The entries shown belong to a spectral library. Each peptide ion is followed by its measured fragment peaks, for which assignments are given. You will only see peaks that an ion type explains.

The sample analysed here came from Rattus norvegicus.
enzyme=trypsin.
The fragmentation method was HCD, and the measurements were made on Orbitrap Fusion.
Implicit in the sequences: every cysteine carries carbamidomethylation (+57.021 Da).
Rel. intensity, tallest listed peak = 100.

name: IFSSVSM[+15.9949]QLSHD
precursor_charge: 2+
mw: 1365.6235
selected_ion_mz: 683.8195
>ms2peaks
m=233.165;h=100 = a2
m=1106.478;h=77 = y10
m=120.081;h=74 = F immonium
m=833.346;h=67 = y7
m=261.160;h=40 = b2
m=1042.473;h=35 = y10-64
m=1019.447;h=23 = y9
m=769.348;h=22 = y7-64
m=932.410;h=17 = y8
m=358.136;h=17 = y3
m=271.104;h=14 = y2
m=1253.550;h=12 = y11
m=955.446;h=12 = y9-64
m=471.215;h=11 = y4
m=746.314;h=11 = y6
m=348.191;h=10 = b3
m=599.281;h=9 = y5
m=1088.477;h=8 = y10-18
Chance of being right: 99%